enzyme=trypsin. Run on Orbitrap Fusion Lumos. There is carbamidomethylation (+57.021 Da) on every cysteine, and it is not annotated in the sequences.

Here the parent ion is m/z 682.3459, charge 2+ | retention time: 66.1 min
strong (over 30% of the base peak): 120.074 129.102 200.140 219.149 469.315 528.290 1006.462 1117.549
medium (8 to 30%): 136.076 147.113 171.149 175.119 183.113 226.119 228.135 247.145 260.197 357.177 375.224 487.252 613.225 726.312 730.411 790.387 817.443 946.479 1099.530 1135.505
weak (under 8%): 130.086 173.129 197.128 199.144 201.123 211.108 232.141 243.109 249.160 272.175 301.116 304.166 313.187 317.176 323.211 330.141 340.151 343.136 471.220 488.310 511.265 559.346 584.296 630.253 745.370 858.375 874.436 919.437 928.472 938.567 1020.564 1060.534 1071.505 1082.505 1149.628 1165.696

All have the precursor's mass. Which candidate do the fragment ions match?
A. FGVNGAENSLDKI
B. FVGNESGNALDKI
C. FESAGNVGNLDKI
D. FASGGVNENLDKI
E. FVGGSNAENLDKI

Answer: B
Matched b and y ion counts: 6 for A, 11 for B, 3 for C, 3 for D and 7 for E.

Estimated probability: 99%
Fragment matches: 219.149: a2, 243.109: internal-GNA, 247.145: b2, 260.197: y2, 301.116: internal-GNE, 304.166: b3, 330.141: internal-SGNA, 375.224: y3, 488.310: y4, 559.346: y5, 730.411: y7, 817.443: y8, 858.375: b9-H2O, 928.472: y9-H2O, 946.479: y9, 1060.534: y10, 1099.530: y11-H2O, 1117.549: y11